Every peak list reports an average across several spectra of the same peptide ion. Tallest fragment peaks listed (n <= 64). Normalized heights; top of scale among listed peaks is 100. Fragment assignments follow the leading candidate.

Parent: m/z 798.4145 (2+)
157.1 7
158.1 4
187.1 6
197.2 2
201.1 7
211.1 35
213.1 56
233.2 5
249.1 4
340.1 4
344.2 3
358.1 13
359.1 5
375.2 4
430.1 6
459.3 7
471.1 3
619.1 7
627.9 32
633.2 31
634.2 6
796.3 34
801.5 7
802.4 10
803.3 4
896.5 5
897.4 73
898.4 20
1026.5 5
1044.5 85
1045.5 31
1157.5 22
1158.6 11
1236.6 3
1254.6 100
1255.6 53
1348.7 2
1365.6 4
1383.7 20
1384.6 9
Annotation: y5 = 633.2, y6 +Y = 796.3, y7 +T = 897.4, y8 +F = 1044.5, y9 +L = 1157.5, y10 +P = 1254.6, y10 2+ = 627.9, y11 +E = 1383.7, b2 +VL = 213.1, y1-H2O = 157.1, y4-NH3 = 430.1, y8-H2O = 1026.5, y10-H2O = 1236.6, y11-H2O = 1365.6, y5 isotope = 634.2, y7 isotope = 898.4, y8 isotope = 1045.5, y9 isotope = 1158.6, y10 isotope = 1255.6, y11 isotope = 1384.6
Peptide: VLEPLFTYWNGTR 0.99
PTMs: none
Chemical formula: C76H110N18O20
Calculated mass: 1594.8144 Da
Explained intensity: 82%
Backbone bonds with an ion: 7 of 12
From protein: Sulfite reductase [ferredoxin], chloroplastic (SIR, O23813)
Species: Zea mays

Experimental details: The sample analysed here came from Zea mays. For these spectra the fragmentation method was HCD. The fragment scans are low resolution (about ±0.5 m/z).